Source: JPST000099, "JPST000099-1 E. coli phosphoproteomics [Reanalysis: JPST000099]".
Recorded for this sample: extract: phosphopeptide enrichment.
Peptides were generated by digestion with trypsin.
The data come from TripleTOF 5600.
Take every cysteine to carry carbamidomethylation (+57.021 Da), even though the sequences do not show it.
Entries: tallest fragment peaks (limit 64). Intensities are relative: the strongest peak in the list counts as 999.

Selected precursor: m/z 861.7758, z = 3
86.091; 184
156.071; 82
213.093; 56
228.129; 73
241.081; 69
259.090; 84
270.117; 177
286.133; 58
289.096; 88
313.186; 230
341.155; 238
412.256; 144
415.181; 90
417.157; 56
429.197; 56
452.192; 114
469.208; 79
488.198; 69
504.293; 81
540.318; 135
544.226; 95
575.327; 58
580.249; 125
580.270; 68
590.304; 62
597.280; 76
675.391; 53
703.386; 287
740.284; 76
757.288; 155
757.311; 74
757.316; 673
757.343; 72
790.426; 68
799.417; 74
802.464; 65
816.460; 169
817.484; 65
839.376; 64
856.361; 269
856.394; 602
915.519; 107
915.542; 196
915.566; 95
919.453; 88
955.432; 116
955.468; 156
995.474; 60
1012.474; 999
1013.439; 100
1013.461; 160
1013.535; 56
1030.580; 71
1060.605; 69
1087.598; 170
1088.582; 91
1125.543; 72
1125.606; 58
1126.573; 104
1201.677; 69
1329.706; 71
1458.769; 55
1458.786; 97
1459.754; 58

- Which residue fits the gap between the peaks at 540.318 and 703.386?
  Peak-to-peak difference 163.068; matches tyrosine (Y), residue mass 163.063.

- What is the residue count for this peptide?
  Its length is 24 residues.

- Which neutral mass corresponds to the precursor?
  It is 2582.306 Da, since (m/z − 1.00728) × 3 gives that value.

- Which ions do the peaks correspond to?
  270.117 y3+ +GGH, 341.155 y4+ +A, 469.208 y5+ +Q, 597.280 y6+ +Q, 757.311 y7+ +C, 856.361 y8+ +V, 955.432 y9+ +V, 1012.474 y10+ +G, 1125.543 y11+ +I, 313.186 b3+ +IAQ, 412.256 b4+ +V, 540.318 b5+ +Q, 703.386 b6+ +Y, 816.460 b7+ +L, 915.519 b8+ +V, 1087.598 b10+ +DG, 1329.706 b12+ +LE, 1458.769 b13+ +E, 452.192 y5-NH3+, 580.249 y6-NH3+, 740.284 y7-NH3+, 1013.535 b9-NH3+, 241.081 int(EE-H2O), 259.090 int(EE), 289.096 int(CQ), 415.181 int(DGLE), 417.157 int(CQQ), 429.197 int(GLEE)

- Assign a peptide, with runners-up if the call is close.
  1. IAQVQYLVDGLEEIGVVCQQAGGH (99%)

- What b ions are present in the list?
  b3, b4, b5, b6, b7, b8, b10, b12 and b13.

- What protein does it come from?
  Tryptophanase (tnaA, Q8XB34), residues 335 to 358.

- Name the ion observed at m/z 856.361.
  The signal at m/z 856.361 is annotated y8+: the last 8 residues (VCQQAGGH), charge 1+.

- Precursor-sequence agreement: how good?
  That is an error of +9.9 ppm, since the calculated m/z is 861.7672.